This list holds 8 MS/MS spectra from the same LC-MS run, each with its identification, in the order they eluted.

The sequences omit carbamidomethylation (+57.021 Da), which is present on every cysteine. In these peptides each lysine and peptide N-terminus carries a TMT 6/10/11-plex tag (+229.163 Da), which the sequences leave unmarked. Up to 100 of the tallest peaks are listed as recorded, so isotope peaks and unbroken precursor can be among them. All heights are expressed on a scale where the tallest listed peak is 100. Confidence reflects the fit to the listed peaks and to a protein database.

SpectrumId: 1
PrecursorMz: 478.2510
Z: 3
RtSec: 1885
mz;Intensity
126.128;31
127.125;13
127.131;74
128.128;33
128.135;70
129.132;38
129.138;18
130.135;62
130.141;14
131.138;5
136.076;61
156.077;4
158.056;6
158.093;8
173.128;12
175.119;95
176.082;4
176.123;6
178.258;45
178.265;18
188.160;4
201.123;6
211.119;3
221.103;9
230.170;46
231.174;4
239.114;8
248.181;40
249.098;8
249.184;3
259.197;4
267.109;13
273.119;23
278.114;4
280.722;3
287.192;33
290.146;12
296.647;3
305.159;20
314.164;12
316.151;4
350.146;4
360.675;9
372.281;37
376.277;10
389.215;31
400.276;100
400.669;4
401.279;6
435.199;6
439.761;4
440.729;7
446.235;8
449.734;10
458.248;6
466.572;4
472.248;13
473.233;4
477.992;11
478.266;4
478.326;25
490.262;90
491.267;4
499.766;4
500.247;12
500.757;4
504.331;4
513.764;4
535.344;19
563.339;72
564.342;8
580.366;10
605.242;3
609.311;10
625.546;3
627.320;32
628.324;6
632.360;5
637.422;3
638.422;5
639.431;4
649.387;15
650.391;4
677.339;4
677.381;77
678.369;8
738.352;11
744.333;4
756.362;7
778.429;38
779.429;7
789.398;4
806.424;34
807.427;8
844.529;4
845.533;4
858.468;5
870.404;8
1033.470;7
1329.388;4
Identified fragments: 175.119 (y1 +R), 290.146 (y2 +D), 389.215 (y3 +V), 490.262 (y4 +T), 627.320 (y5 +H), 314.164 (y5 2+), 756.362 (y6 +E), 870.404 (y7 +N), 1033.470 (y8 +Y), 287.192 (b1 +G), 400.276 (b2 +L), 563.339 (b3 +Y), 677.381 (b4 +N), 806.424 (b5 +E), 472.248 (b6 2+ +H), 158.093 (y1-NH3), 273.119 (y2-NH3), 473.233 (y4-NH3), 609.311 (y5-H2O), 305.159 (y5-H2O 2+), 738.352 (y6-H2O), 789.398 (b5-NH3), 513.764 (b7-H2O 2+), 259.197 (a1), 372.281 (a2), 535.344 (a3), 649.387 (a4), 778.429 (a5), 173.128 (int(TV-CO)), 201.123 (int(TV)), 211.119 (int(HT-CO)), 221.103 (int(HT-H2O)), 239.114 (int(HT)), 249.098 (int(EH-H2O)), 267.109 (int(EH)), 278.114 (int(YN)), 316.151 (int(TVD)), 136.076 (immonium Y), 230.170 (whole tag), 126.128 (tag reporter), 127.125 (tag reporter), 127.131 (tag reporter), 128.128 (tag reporter), 128.135 (tag reporter), 129.132 (tag reporter), 129.138 (tag reporter), 130.135 (tag reporter), 130.141 (tag reporter), 131.138 (tag reporter), 176.123 (y1 iso1), 231.174 (whole tag iso1), 401.279 (b2 iso1), 491.267 (y4 iso1), 564.342 (b3 iso1), 628.324 (y5 iso1), 650.391 (a4 iso1), 779.429 (a5 iso1), 807.427 (b5 iso1)
Top hit: GLYNEHTVDR
Assignment confidence: almost certain, 99%
PTMs: only the fixed ones; Theoretical neutral mass: 1431.7309 Da

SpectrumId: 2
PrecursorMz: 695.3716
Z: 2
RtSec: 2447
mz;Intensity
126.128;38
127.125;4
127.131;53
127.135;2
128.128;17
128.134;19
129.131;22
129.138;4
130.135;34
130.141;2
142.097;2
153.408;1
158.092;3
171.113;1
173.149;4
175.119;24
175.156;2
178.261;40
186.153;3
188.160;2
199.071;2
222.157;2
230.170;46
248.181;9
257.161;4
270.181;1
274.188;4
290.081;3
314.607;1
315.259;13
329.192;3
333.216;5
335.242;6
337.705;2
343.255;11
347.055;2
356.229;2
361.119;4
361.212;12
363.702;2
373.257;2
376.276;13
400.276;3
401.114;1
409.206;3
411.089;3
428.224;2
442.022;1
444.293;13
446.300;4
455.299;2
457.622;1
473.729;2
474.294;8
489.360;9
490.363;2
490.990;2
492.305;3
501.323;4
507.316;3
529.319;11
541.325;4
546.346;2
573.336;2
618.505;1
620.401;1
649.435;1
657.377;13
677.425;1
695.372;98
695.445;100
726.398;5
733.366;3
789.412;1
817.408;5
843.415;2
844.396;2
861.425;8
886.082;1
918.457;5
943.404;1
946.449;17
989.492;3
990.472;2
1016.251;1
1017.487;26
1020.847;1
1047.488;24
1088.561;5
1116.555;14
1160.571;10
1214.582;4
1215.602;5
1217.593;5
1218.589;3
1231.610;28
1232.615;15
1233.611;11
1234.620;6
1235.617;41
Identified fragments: 175.119 (y1 +R), 274.188 (y2 +V), 373.257 (y3 +V), 444.293 (y4 +A), 573.336 (y5 +E), 733.366 (y6 +C), 861.425 (y7 +Q), 990.472 (y8 +E), 1047.488 (y9 +G), 343.255 (b1 +L), 400.276 (b2 +G), 529.319 (b3 +E), 657.377 (b4 +Q), 817.408 (b5 +C), 946.449 (b6 +E), 1017.487 (b7 +A), 1116.555 (b8 +V), 158.092 (y1-NH3), 257.161 (y2-NH3), 356.229 (y3-NH3), 843.415 (y7-H2O), 844.396 (y7-NH3), 315.259 (a1), 501.323 (a3), 789.412 (a5), 918.457 (a6), 989.492 (a7), 1088.561 (a8), 695.372 (precursor 2+), 270.181 (int(AVV)), 361.119 (int(CEA)), 230.170 (whole tag), 126.128 (tag reporter), 127.125 (tag reporter), 127.131 (tag reporter), 127.135 (tag reporter), 128.128 (tag reporter), 128.134 (tag reporter), 129.131 (tag reporter), 129.138 (tag reporter), 130.135 (tag reporter), 130.141 (tag reporter)
Top hit: LGEQCEAVVR
Assignment confidence: almost certain, 99%
PTMs: only the fixed ones; Theoretical neutral mass: 1388.7285 Da

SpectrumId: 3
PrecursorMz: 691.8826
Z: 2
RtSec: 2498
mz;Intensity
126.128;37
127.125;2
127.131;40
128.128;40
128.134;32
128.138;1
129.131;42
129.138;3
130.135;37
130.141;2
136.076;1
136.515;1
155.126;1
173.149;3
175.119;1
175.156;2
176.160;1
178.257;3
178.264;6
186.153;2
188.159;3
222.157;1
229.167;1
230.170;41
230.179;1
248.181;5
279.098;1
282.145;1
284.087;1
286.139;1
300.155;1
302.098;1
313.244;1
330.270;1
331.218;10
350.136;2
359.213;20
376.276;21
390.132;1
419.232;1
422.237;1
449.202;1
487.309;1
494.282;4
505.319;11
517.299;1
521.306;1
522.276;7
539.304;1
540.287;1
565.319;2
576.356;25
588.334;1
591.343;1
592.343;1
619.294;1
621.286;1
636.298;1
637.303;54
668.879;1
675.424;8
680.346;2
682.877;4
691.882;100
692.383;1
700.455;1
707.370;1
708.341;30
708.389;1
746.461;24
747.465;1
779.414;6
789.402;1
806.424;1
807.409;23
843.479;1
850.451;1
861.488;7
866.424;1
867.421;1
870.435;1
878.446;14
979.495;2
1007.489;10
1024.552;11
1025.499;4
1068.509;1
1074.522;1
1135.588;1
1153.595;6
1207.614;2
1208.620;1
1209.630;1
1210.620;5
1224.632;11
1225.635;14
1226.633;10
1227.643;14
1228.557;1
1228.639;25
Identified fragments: 376.276 (y1 +K), 505.319 (y2 +E), 576.356 (y3 +A), 675.424 (y4 +V), 746.461 (y5 +A), 861.488 (y6 +D), 1024.552 (y7 +Y), 359.213 (b1 +E), 522.276 (b2 +Y), 637.303 (b3 +D), 708.341 (b4 +A), 807.409 (b5 +V), 878.446 (b6 +A), 1007.489 (b7 +E), 487.309 (y2-H2O), 843.479 (y6-H2O), 619.294 (b3-H2O), 789.402 (b5-H2O), 331.218 (a1), 494.282 (a2), 680.346 (a4), 779.414 (a5), 850.451 (a6), 979.495 (a7), 682.877 (precursor-H2O 2+), 691.882 (precursor 2+), 279.098 (int(YD)), 282.145 (int(VAE-H2O)), 286.139 (int(DAV)), 300.155 (int(VAE)), 350.136 (int(YDA)), 449.202 (int(YDAV)), 136.076 (immonium Y), 230.170 (whole tag), 126.128 (tag reporter), 127.125 (tag reporter), 127.131 (tag reporter), 128.128 (tag reporter), 128.134 (tag reporter), 128.138 (tag reporter), 129.131 (tag reporter), 129.138 (tag reporter), 130.135 (tag reporter), 130.141 (tag reporter), 692.383 (precursor 2+ iso1), 747.465 (y5 iso1)
Top hit: EYDAVAEK
Assignment confidence: almost certain, 99%
PTMs: only the fixed ones; Theoretical neutral mass: 1381.7495 Da

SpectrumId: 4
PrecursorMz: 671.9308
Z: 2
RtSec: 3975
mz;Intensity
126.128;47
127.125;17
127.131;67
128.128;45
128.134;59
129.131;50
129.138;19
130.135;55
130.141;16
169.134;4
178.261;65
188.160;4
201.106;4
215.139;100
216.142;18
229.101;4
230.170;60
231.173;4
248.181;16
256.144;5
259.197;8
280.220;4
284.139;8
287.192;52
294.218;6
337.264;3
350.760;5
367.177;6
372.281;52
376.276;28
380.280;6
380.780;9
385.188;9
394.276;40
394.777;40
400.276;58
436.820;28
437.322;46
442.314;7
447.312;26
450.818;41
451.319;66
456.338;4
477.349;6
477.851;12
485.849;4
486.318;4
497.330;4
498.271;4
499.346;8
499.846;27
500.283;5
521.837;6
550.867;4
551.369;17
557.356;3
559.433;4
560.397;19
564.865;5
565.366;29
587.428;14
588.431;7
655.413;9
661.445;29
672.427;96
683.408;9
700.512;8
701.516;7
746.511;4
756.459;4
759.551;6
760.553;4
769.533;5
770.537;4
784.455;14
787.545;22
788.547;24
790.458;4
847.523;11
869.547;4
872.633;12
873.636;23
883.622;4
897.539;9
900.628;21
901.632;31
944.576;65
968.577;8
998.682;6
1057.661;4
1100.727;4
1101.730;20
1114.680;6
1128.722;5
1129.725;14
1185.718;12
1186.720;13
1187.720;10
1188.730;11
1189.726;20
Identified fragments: 215.139 (y2 +PV), 587.428 (b1 +K), 700.512 (b2 +L), 787.545 (b3 +S), 900.628 (b4 +L), 450.818 (b4 2+), 499.346 (b5 2+ +P), 1128.722 (b6 +M), 564.865 (b6 2+), 769.533 (b3-H2O), 559.433 (a1), 759.551 (a3), 872.633 (a4), 1100.727 (a6), 230.170 (whole tag), 126.128 (tag reporter), 127.125 (tag reporter), 127.131 (tag reporter), 128.128 (tag reporter), 128.134 (tag reporter), 129.131 (tag reporter), 129.138 (tag reporter), 130.135 (tag reporter), 130.141 (tag reporter), 216.142 (y2 iso1), 231.173 (whole tag iso1), 588.431 (b1 iso1), 701.516 (b2 iso1), 760.553 (a3 iso1), 770.537 (b3-H2O iso1)
Top hit: KLSLPMPV
Assignment confidence: highly likely, 95%
PTMs: only the fixed ones; Theoretical neutral mass: 1341.8460 Da

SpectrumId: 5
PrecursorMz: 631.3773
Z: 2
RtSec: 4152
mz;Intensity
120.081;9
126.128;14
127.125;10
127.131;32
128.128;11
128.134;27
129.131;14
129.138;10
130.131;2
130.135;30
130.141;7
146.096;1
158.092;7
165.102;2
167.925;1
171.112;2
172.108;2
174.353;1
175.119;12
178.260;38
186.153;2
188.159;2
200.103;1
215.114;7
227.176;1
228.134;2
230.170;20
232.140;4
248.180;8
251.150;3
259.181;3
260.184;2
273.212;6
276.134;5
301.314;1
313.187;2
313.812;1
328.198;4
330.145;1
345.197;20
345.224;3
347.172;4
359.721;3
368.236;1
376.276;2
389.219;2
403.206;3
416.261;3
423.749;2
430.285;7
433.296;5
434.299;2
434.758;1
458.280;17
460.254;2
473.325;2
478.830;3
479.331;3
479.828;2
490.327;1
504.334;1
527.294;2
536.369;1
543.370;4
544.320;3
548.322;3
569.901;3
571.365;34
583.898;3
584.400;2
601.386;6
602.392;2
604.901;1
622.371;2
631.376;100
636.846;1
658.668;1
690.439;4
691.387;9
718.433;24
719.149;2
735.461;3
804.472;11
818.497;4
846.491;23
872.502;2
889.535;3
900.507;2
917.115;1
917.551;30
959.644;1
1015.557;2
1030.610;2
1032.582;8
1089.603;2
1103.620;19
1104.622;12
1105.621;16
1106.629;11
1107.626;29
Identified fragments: 175.119 (y1 +R), 232.140 (y2 +G), 345.224 (y3 +L), 416.261 (y4 +A), 544.320 (y5 +Q), 691.387 (y6 +F), 804.472 (y7 +L), 917.551 (y8 +L), 345.197 (b1 +D), 458.280 (b2 +L), 571.365 (b3 +L), 718.433 (b4 +F), 846.491 (b5 +Q), 1030.610 (b7 +AL), 158.092 (y1-NH3), 215.114 (y2-NH3), 328.198 (y3-NH3), 527.294 (y5-NH3), 900.507 (b6-NH3), 430.285 (a2), 543.370 (a3), 690.439 (a4), 818.497 (a5), 622.371 (precursor-H2O 2+), 631.376 (precursor 2+), 171.112 (int(LG)), 172.108 (int(QA-CO)), 200.103 (int(QA)), 227.176 (int(LL)), 276.134 (int(FQ)), 313.187 (int(QAL)), 347.172 (int(FQA)), 389.219 (int(LFQ)), 460.254 (int(LFQA)), 120.081 (immonium F), 230.170 (whole tag), 126.128 (tag reporter), 127.125 (tag reporter), 127.131 (tag reporter), 128.128 (tag reporter), 128.134 (tag reporter), 129.131 (tag reporter), 129.138 (tag reporter), 130.131 (tag reporter), 130.135 (tag reporter), 130.141 (tag reporter)
Top hit: DLLFQALGR
Assignment confidence: almost certain, 99%
PTMs: only the fixed ones; Theoretical neutral mass: 1260.7393 Da

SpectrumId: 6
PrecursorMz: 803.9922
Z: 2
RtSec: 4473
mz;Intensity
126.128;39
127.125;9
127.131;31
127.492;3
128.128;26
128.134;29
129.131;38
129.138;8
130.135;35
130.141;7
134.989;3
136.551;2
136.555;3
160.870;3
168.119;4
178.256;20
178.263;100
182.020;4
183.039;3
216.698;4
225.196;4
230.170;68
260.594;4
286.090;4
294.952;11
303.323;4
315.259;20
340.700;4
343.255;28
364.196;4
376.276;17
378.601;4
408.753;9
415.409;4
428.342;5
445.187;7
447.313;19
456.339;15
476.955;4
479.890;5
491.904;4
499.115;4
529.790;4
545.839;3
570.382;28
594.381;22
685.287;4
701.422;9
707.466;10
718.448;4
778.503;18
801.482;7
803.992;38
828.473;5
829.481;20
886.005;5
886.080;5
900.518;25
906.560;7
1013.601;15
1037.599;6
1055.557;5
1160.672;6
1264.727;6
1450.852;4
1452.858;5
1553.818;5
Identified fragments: 376.276 (y1 +K), 447.313 (y2 +A), 594.381 (y3 +F), 707.466 (y4 +I), 778.503 (y5 +A), 906.560 (y6 +Q), 1037.599 (y7 +M), 1264.727 (y9 +IN), 343.255 (b1 +L), 456.339 (b2 +I), 570.382 (b3 +N), 701.422 (b4 +M), 829.481 (b5 +Q), 900.518 (b6 +A), 1013.601 (b7 +I), 1160.672 (b8 +F), 315.259 (a1), 428.342 (a2), 801.482 (a5), 803.992 (precursor 2+), 445.187 (int(NMQA)), 230.170 (whole tag), 126.128 (tag reporter), 127.125 (tag reporter), 127.131 (tag reporter), 128.128 (tag reporter), 128.134 (tag reporter), 129.131 (tag reporter), 129.138 (tag reporter), 130.135 (tag reporter), 130.141 (tag reporter)
Top hit: LINMQAIFAK
Assignment confidence: almost certain, 99%
PTMs: only the fixed ones; Theoretical neutral mass: 1605.9682 Da

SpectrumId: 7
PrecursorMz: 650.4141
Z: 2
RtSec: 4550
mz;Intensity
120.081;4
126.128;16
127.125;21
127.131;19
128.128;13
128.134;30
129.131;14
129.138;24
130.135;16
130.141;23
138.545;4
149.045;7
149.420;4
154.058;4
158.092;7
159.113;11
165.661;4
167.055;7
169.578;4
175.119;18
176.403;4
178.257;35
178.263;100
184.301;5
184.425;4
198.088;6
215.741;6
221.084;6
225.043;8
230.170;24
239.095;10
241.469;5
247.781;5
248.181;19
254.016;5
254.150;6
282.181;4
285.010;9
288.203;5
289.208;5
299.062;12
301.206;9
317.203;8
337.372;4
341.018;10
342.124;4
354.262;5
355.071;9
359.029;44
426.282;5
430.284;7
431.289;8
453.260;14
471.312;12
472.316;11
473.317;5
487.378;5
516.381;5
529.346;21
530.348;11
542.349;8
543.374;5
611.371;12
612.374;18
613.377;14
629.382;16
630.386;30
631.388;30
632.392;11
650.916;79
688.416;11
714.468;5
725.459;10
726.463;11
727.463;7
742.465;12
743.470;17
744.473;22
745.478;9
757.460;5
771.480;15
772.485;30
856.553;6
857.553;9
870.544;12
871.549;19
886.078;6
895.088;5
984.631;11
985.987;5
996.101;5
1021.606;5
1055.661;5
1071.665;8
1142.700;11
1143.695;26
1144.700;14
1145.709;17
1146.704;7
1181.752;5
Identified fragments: 175.119 (y1 +R), 529.346 (y5), 757.460 (y7 +LD), 317.203 (b1 +S), 430.284 (b2 +L), 543.374 (b3 +L), 771.480 (b5 +LD), 870.544 (b6 +V), 158.092 (y1-NH3), 289.208 (a1), 230.170 (whole tag), 126.128 (tag reporter), 127.125 (tag reporter), 127.131 (tag reporter), 128.128 (tag reporter), 128.134 (tag reporter), 129.131 (tag reporter), 129.138 (tag reporter), 130.135 (tag reporter), 130.141 (tag reporter), 530.348 (y5 iso1)
Top hit: SLLLDVLAAR
Assignment confidence: highly likely, 90%
PTMs: only the fixed ones; Theoretical neutral mass: 1298.8125 Da

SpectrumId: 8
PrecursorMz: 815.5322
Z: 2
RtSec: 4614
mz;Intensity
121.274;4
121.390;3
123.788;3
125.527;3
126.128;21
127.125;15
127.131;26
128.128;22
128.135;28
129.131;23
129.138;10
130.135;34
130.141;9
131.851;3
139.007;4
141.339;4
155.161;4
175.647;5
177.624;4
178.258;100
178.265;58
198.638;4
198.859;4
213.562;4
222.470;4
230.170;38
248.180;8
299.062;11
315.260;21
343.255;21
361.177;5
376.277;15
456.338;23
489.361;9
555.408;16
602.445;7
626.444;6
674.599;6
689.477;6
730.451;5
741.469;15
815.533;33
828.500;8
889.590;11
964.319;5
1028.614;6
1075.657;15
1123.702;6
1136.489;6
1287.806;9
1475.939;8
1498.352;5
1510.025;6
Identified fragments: 376.277 (y1 +K), 489.361 (y2 +L), 602.445 (y3 +L), 689.477 (y4 +S), 889.590 (y6 +SL), 1075.657 (y8 +AD), 1287.806 (y10 +LV), 343.255 (b1 +I), 456.338 (b2 +L), 555.408 (b3 +V), 626.444 (b4 +A), 741.469 (b5 +D), 828.500 (b6 +S), 1028.614 (b8 +LS), 1123.702 (b9-H2O), 315.260 (a1), 815.533 (precursor 2+), 230.170 (whole tag), 126.128 (tag reporter), 127.125 (tag reporter), 127.131 (tag reporter), 128.128 (tag reporter), 128.135 (tag reporter), 129.131 (tag reporter), 129.138 (tag reporter), 130.135 (tag reporter), 130.141 (tag reporter)
Top hit: ILVADSLSLLK
Assignment confidence: almost certain, 99%
PTMs: only the fixed ones; Theoretical neutral mass: 1629.0482 Da

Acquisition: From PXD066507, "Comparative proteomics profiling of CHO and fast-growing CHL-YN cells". The analysed material came from Cricetulus griseus. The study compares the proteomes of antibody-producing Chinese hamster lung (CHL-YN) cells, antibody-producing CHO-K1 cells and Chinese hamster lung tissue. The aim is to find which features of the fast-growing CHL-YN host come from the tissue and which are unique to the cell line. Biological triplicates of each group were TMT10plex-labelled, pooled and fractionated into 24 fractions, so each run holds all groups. RIPA lysis, DTT/iodoacetamide, SP3 cleanup, on-bead trypsin digestion, TMT10plex labelling, pooling, basic reversed-phase fractionation into 24 fractions; nanoLC C18 90 min gradient, Orbitrap Fusion Lumos, data-dependent top-15 HCD MS2. Conditions of this sample: tmt channels: CHO-K1-IgG cells, CHL-YN-IgG cells, lung tissue (triplicates); fraction: 23. Proteolytic enzyme: trypsin. Fragment spectra were generated by HCD and measured on Orbitrap Fusion Lumos.